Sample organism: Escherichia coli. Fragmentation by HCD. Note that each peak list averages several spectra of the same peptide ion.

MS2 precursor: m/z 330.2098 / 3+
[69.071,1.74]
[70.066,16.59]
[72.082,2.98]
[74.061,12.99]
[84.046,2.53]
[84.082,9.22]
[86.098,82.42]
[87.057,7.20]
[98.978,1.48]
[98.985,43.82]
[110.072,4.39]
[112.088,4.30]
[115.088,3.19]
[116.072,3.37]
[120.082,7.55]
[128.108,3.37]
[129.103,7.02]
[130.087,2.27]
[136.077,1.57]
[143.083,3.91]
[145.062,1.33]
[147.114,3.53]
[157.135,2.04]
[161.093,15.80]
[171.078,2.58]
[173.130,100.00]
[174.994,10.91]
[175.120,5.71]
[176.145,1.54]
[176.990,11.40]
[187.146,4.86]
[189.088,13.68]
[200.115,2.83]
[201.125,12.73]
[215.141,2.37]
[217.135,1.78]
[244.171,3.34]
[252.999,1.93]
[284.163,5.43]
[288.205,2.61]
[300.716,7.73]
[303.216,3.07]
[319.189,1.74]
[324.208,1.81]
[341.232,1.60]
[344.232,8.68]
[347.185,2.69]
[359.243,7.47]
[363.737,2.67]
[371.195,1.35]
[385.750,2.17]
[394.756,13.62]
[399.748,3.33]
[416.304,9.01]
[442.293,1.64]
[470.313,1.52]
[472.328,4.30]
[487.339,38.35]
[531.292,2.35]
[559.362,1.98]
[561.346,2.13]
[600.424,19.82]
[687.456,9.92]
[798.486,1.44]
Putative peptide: SLTSIALRK - 99%
Formula: C43H81N13O13
Matched intensity: 70%
Source protein: Translocation and assembly module subunit TamA (tamA, P0ADE4)
Position in protein: 148-156
Order not fixed by the main ion series: S1-L2
Explained peaks:
[69.071,1.74] [?]
[70.066,16.59] [?]
[72.082,2.98] [?]
[74.061,12.99] [y1++]
[84.046,2.53] [?]
[84.082,9.22] [immonium K-NH3]
[86.098,82.42] [immonium L/I]
[87.057,7.20] [?]
[98.978,1.48] [?]
[98.985,43.82] [?]
[110.072,4.39] [?]
[112.088,4.30] [immonium R-NH3]
[115.088,3.19] [?]
[116.072,3.37] [?]
[120.082,7.55] [?]
[128.108,3.37] [?]
[129.103,7.02] [y1-H2O]
[130.087,2.27] [y1-NH3]
[136.077,1.57] [?]
[143.083,3.91] [?]
[145.062,1.33] [?]
[147.114,3.53] [y1]
[157.135,2.04] [?]
[161.093,15.80] [int. TS-CO]
[171.078,2.58] [int. TS-H2O]
[173.130,100.00] [a2]
[174.994,10.91] [?]
[175.120,5.71] [?]
[176.145,1.54] [?]
[176.990,11.40] [?]
[187.146,4.86] [int. LT-CO]
[189.088,13.68] [int. TS]
[200.115,2.83] [?]
[201.125,12.73] [b2]
[215.141,2.37] [int. LT]
[217.135,1.78] [?]
[244.171,3.34] [y4++]
[252.999,1.93] [?]
[284.163,5.43] [b3-H2O]
[288.205,2.61] [?]
[300.716,7.73] [y5++]
[303.216,3.07] [y2]
[319.189,1.74] [?]
[324.208,1.81] [precursor-H2O+++]
[341.232,1.60] [int. ALR]
[344.232,8.68] [y6++]
[347.185,2.69] [?]
[359.243,7.47] [?]
[363.737,2.67] [?]
[371.195,1.35] [b4-H2O]
[385.750,2.17] [y7-H2O++]
[394.756,13.62] [y7++]
[399.748,3.33] [?]
[416.304,9.01] [y3]
[442.293,1.64] [y8-H2O++]
[470.313,1.52] [y4-NH3]
[472.328,4.30] [?]
[487.339,38.35] [y4]
[531.292,2.35] [?]
[559.362,1.98] [?]
[561.346,2.13] [?]
[600.424,19.82] [y5]
[687.456,9.92] [y6]
[798.486,1.44] [?]